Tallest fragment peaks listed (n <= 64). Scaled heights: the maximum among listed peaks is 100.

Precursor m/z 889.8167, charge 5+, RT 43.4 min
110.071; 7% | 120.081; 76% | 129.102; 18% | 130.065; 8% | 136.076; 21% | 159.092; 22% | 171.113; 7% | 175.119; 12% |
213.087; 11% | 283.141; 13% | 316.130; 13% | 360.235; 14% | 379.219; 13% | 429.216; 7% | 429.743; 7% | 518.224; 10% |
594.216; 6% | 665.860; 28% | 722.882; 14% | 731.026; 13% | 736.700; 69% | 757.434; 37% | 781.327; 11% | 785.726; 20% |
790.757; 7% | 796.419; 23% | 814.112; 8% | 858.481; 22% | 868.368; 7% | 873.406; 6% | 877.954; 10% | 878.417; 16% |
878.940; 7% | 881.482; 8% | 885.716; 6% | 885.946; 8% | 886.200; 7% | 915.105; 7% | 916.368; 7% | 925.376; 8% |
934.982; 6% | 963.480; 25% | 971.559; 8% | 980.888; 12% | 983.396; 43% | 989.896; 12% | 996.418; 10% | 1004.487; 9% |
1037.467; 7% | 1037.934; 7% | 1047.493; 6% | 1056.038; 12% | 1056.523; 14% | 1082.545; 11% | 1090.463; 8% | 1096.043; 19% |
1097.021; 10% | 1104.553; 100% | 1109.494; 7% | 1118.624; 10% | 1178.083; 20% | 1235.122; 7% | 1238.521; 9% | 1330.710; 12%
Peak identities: 1104.55 y20++; 120.08 imm F; 736.70 y20+++; 757.43 y7+; 665.86 y12++; 963.48 y17++; 796.42 y14++; 159.09 y4+++; 858.48 y8+; 136.08 imm Y; 785.73 y21+++; 1178.08 y21++; 1096.04 y20-NH3++; 878.42 y38^5; 722.88 y13++; 360.24 y3+; 283.14 PGQ internal; 379.22 y7++; 316.13 WE internal; 175.12 y1+; 1330.71 y12+; 980.89 b17-NH3++; 781.33 b7+; 213.09 PD internal; 1118.62 y10+; 518.22 PTGFD internal; 877.95 y15++; 971.56 y9+; 429.22 WEI internal; 868.37 b8+; 886.20 precursor-H2O^5; 429.74 y8++; 916.37 b16-NH3++; 594.22 DYWE internal; 934.98 y16++; 1047.49 y19-NH3++
Plausible peptides:
* GDTSKYESNPTGFDYWEIFPGQGNYFNPDFITPGKDGKR, 90%
PTMs: none | Calculated mass: 4444.0349 Da | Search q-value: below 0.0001 | Protein match: Sulfatase (CXU22_10205, A0A2N8HC49)

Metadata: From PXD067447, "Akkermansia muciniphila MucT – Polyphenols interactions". organism=Akkermansia muciniphila ATCC BAA-835. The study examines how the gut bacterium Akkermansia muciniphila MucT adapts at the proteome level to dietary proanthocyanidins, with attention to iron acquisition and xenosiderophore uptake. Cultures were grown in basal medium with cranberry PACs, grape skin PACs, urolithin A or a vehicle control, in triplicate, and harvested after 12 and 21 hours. Sample conditions: strain: MucT (ATCC BAA-835); material: cells; medium: basal medium; treatment: vehicle control; time: 12 h. The proteins were cleaved with trypsin. MS instrument: Orbitrap Exploris 480 | fragmentation: HCD.